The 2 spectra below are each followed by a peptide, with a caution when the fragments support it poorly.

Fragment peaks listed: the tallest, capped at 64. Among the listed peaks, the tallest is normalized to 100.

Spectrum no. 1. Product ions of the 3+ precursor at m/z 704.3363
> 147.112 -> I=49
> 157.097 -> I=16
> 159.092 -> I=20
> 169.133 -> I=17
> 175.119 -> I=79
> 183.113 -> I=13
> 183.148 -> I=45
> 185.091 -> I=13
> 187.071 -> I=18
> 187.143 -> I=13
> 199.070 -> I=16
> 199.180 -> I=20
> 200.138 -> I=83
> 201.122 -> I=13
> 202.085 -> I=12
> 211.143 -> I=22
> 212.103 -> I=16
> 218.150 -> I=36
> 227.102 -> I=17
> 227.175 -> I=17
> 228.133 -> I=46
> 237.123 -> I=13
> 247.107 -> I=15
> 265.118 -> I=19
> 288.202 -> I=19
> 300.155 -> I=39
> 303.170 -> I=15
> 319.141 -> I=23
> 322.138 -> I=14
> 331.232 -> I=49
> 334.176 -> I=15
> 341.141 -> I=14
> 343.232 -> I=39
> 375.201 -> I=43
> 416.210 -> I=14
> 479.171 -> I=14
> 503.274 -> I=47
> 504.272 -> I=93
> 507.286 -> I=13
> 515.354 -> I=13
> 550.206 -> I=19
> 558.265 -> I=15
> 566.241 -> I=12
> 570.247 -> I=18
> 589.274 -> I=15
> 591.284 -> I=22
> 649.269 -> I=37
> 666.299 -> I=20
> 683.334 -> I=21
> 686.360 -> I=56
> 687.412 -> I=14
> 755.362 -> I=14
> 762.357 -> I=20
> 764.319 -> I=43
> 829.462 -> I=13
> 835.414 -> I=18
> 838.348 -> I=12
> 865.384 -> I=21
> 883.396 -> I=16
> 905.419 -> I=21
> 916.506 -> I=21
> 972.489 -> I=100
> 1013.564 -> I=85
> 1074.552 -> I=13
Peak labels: 147.112 -> y1 +K; 218.150 -> y2 +A; 331.232 -> y3 +I; 515.354 -> y5 +AI; 829.462 -> y8 +ENA; 916.506 -> y9 +S; 1013.564 -> y10 +P; 507.286 -> y10^2; 228.133 -> b2 +NL; 375.201 -> b3 +F; 838.348 -> b7; 201.122 -> y2-17; 764.319 -> b6-17; 200.138 -> a2; 570.247 -> int PSENAA
First choice: NLFMQM(+15.99)GMEPSENAAIIAK 0.55 / NLFM(+15.99)QMGMEPSENAAIIAK 0.25 / NLFMQMGM(+15.99)EPSENAAIIAK 0.15
The fragments leave the site open.
Protein match: Neurabin-1 (Ppp1r9a, H3BJD6)

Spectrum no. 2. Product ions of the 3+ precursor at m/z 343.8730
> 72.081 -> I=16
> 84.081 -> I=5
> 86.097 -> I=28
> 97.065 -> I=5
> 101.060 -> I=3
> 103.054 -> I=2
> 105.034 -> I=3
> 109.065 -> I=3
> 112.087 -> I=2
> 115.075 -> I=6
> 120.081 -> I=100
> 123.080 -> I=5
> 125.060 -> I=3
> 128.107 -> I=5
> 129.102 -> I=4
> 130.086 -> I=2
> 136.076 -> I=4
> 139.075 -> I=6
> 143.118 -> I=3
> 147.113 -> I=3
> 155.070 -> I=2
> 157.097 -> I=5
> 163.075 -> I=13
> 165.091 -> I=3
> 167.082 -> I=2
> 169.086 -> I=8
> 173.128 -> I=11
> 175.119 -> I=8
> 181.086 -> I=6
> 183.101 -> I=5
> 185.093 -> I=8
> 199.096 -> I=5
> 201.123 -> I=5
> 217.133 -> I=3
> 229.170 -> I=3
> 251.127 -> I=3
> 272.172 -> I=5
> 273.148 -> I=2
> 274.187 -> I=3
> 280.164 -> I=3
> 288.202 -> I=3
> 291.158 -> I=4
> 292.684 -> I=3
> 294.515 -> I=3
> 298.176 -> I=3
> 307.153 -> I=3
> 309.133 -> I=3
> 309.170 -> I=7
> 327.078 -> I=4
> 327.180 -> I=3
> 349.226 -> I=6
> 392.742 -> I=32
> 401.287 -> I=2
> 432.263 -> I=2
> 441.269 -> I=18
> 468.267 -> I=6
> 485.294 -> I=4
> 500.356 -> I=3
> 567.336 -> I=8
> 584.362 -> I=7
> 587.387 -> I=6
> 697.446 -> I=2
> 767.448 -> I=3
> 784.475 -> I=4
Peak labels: 175.119 -> y1 +R; 274.187 -> y2 +V; 584.362 -> y5 +RPG; 292.684 -> y5^2; 697.446 -> y6 +L; 349.226 -> y6^2; 167.082 -> b3^2 +KM(+15.99)G; 567.336 -> y5-17; 72.081 -> imm(V); 84.081 -> imm(K-17); 86.097 -> imm(L/I); 112.087 -> imm(R-17)
First choice: KM(+15.99)GLRPGVR 0.75 / something else 0.25

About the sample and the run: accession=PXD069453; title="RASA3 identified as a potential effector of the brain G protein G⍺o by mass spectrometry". Sample: Mus musculus. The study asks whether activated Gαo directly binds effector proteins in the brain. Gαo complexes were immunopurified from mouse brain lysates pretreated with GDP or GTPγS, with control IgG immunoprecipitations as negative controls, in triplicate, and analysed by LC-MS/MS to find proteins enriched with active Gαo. Experimental condition: material: whole brain lysate immunoprecipitate; treatment: anti-Gαo IP, GDP; dose: 100 µM nucleotide; extract: gel plug in-gel tryptic digest. The proteins had been digested by trypsin. Which instrument and fragmentation? Q Exactive Plus and HCD.